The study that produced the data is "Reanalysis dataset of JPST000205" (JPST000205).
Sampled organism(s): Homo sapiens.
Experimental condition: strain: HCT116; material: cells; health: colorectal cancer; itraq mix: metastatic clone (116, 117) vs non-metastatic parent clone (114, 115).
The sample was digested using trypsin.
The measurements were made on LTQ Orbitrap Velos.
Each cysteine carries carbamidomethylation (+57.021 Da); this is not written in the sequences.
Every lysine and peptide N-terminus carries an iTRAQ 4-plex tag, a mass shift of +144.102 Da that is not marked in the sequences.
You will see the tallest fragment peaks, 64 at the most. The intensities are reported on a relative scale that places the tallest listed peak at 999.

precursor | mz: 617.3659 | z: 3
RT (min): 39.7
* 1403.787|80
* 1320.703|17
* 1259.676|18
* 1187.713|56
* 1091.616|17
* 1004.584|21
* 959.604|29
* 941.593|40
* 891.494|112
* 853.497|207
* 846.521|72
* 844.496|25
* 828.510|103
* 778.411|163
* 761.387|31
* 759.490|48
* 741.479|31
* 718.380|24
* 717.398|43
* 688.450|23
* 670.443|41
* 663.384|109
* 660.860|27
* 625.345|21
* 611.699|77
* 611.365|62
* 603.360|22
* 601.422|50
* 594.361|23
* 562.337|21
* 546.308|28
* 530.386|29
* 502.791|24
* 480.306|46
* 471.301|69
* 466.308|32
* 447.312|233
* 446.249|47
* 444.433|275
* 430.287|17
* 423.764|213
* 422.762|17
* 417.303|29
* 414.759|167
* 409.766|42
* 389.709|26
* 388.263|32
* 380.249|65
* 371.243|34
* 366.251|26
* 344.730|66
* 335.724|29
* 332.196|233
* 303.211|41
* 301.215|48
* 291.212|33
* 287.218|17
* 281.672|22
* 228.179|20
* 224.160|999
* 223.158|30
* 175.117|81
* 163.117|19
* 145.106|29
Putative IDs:
1. KLASASLLDTDKR [0.90]
Elemental formula: C72[13C]9H144N21[15N]3O24
Monoisotopic mass: 1849.0998 Da
Share of listed intensity explained: 81%
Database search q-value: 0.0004
Organism: Homo sapiens
Precursor neutral mass: 1849.076 Da
Order not shown by the fragments: none
Fragment matches: 145.106: whole tag | 175.117: y1 | 224.160: y2++ | 281.672: y3++ | 301.215: b3++ | 332.196: y4++ | 335.724: b4-H2O++ | 344.730: b4++ | 371.243: b5-H2O++ | 380.249: b5++ | 389.709: y5++ | 414.759: b6-H2O++ | 417.303: b1 | 423.764: b6++ | 430.287: y2-NH3 | 446.249: y6++ | 447.312: y2 | 471.301: b7-H2O++ | 480.306: b7++ | 502.791: y7++ | 530.386: b2 | 546.308: y8++ | 562.337: y3 | 594.361: b9++ | 601.422: b3 | 611.365: prec-H2O+++ | 611.699: prec-H2O+++ iso1 | 625.345: y10++ | 660.860: y11++ | 663.384: y4 | 670.443: b4-H2O | 688.450: b4 | 717.398: y12++ | 741.479: b5-H2O | 759.490: b5 | 761.387: y5-NH3 | 778.411: y5 | 828.510: b6-H2O | 846.521: b6 | 891.494: y6 | 941.593: b7-H2O | 959.604: b7 | 1004.584: y7 | 1091.616: y8 | 1187.713: b9 | 1320.703: y11 | 1403.787: b11